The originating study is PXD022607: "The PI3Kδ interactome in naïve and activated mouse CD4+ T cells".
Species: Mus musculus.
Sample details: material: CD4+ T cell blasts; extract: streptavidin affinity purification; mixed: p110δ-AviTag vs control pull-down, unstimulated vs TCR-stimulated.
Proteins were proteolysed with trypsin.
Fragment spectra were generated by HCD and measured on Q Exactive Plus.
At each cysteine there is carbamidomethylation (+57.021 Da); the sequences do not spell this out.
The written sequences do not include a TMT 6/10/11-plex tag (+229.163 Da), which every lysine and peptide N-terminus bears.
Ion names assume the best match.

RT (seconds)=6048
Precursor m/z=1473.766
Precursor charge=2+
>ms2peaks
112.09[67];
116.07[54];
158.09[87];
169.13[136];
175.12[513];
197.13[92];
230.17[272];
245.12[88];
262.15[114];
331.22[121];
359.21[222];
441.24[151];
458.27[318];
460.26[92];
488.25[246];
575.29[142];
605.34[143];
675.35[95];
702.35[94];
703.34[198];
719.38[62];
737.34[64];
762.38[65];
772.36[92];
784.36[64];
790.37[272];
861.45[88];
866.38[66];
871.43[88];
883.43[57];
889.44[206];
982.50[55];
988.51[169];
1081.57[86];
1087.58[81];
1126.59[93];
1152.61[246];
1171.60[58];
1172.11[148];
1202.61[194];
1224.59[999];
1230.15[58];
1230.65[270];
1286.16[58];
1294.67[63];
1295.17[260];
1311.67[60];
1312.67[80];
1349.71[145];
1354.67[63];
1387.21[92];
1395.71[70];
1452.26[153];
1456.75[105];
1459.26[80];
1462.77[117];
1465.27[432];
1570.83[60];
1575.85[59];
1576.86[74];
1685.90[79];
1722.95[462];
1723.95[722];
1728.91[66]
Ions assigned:
m/z 112.09: imm(R-NH3)
m/z 158.09: y1-NH3
m/z 169.13: int(PV-CO)
m/z 175.12: y1
m/z 197.13: int(PV)
m/z 230.17: tag ion
m/z 245.12: y2-NH3
m/z 262.15: y2
m/z 331.22: a1
m/z 359.21: b1
m/z 441.24: y4-NH3
m/z 458.27: y4
m/z 460.26: a2
m/z 488.25: b2
m/z 575.29: b3
m/z 605.34: y5
m/z 675.35: a4
m/z 702.35: y6-NH3
m/z 703.34: b4
m/z 719.38: y6
m/z 762.38: a5
m/z 772.36: b5-H2O
m/z 790.37: b5
m/z 861.45: a6
m/z 871.43: b6-H2O
m/z 889.44: b6
m/z 988.51: b7
m/z 1087.58: b8
m/z 1224.59: b9
m/z 1230.15: y22++
m/z 1286.16: y23-NH3++
m/z 1294.67: y23++
m/z 1349.71: y12
m/z 1465.27: precursor-NH3++
m/z 1722.95: y15
m/z 1723.95: y15 isotope
Top candidate: EESQSVVVDFLLPTGVYLNFPVSR, carrying a sodium ion in place of a proton (+21.982 Da) at an undetermined site
Certainty: 90%